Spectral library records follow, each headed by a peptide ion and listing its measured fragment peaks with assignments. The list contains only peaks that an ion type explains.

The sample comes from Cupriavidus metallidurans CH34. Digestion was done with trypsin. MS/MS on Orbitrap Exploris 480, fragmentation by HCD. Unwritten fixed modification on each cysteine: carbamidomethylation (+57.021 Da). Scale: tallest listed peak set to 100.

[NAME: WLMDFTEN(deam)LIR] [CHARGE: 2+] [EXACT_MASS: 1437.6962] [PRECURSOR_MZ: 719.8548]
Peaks
m/z=1139.542 | rel_int=100 | annotation=y9
m/z=272.176 | rel_int=100 | annotation=a2
m/z=175.119 | rel_int=81 | annotation=y1
m/z=159.091 | rel_int=74 | annotation=Imm-W
m/z=1008.502 | rel_int=51 | annotation=y8
m/z=300.165 | rel_int=40 | annotation=b2
m/z=893.470 | rel_int=38 | annotation=y7
m/z=746.402 | rel_int=36 | annotation=y6
m/z=1252.636 | rel_int=32 | annotation=y10
m/z=401.288 | rel_int=20 | annotation=y3
Posterior probability: 0.95

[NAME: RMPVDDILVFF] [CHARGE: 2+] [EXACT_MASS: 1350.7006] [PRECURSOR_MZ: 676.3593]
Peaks
m/z=940.492 | rel_int=100 | annotation=b8
m/z=714.324 | rel_int=88 | annotation=b6
m/z=827.407 | rel_int=87 | annotation=b7
m/z=1039.556 | rel_int=58 | annotation=b9
m/z=1011.564 | rel_int=57 | annotation=a9
m/z=313.155 | rel_int=51 | annotation=y2
m/z=912.495 | rel_int=31 | annotation=a8
m/z=166.086 | rel_int=28 | annotation=y1
m/z=599.294 | rel_int=22 | annotation=b5
m/z=219.149 | rel_int=15 | annotation=internal-VF-28
m/z=247.145 | rel_int=6 | annotation=internal-VF
m/z=229.119 | rel_int=6 | annotation=internal-DI
m/z=288.147 | rel_int=5 | annotation=b2
Posterior probability: 0.99

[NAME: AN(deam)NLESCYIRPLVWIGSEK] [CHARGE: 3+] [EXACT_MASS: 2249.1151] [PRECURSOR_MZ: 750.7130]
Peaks
m/z=230.077 | rel_int=100 | annotation=internal-N(deam)N
m/z=854.448 | rel_int=97 | annotation=y14(2+)
m/z=420.208 | rel_int=79 | annotation=y4
m/z=918.971 | rel_int=71 | annotation=y15(2+)
m/z=301.114 | rel_int=52 | annotation=b3
m/z=159.091 | rel_int=44 | annotation=Imm-W
m/z=187.071 | rel_int=42 | annotation=b2
m/z=975.509 | rel_int=40 | annotation=y16(2+)
m/z=719.373 | rel_int=37 | annotation=y6
m/z=533.293 | rel_int=36 | annotation=y5
m/z=386.203 | rel_int=31 | annotation=a4
m/z=363.187 | rel_int=28 | annotation=y3
m/z=258.144 | rel_int=28 | annotation=y2-18
m/z=1028.572 | rel_int=25 | annotation=y9
m/z=276.155 | rel_int=24 | annotation=y2
m/z=283.104 | rel_int=23 | annotation=b3-18
m/z=909.968 | rel_int=22 | annotation=y15-18(2+)
m/z=810.936 | rel_int=21 | annotation=y13(2+)
m/z=592.842 | rel_int=16 | annotation=y10(2+)
m/z=273.120 | rel_int=14 | annotation=a3
m/z=402.199 | rel_int=14 | annotation=y4-18
m/z=343.161 | rel_int=14 | annotation=internal-N(deam)NL
m/z=202.082 | rel_int=13 | annotation=internal-N(deam)N-28
m/z=730.916 | rel_int=12 | annotation=y12(2+)
m/z=1032.538 | rel_int=12 | annotation=y17(2+)
m/z=284.083 | rel_int=11 | annotation=b3-17
m/z=1184.691 | rel_int=9 | annotation=y10
m/z=414.199 | rel_int=9 | annotation=b4
m/z=818.441 | rel_int=8 | annotation=y7
m/z=243.134 | rel_int=8 | annotation=internal-LE
m/z=649.386 | rel_int=8 | annotation=y11(2+)
m/z=1690.841 | rel_int=8 | annotation=y14-17
Posterior probability: 0.95